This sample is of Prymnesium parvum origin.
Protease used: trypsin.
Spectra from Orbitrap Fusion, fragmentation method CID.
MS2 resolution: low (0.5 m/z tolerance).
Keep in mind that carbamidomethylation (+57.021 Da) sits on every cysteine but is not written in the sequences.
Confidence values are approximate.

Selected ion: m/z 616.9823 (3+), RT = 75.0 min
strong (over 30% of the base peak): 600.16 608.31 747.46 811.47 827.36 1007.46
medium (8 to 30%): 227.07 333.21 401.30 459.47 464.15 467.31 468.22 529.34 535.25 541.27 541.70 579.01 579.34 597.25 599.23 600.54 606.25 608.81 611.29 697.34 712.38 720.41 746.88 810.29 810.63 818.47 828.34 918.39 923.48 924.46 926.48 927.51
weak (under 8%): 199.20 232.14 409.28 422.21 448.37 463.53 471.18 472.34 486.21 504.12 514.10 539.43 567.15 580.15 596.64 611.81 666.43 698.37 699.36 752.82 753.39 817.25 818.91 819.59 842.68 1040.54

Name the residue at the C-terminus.
That is arginine (R).

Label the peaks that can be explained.
468.22 y4 | 597.25 y5 +E | 712.38 y6 +D | 827.36 y7 +D | 926.48 y8 +V | 464.15 y8++ | 746.88 y13++ | 541.27 y14+++ +K | 697.34 b6 | 923.48 b8 +LL | 810.29 y7-NH3 or b7 | 611.29 parent-H2O+++

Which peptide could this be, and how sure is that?
1) DLKPENLLVDDEGHVR	99%

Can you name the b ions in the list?
b6 and b8.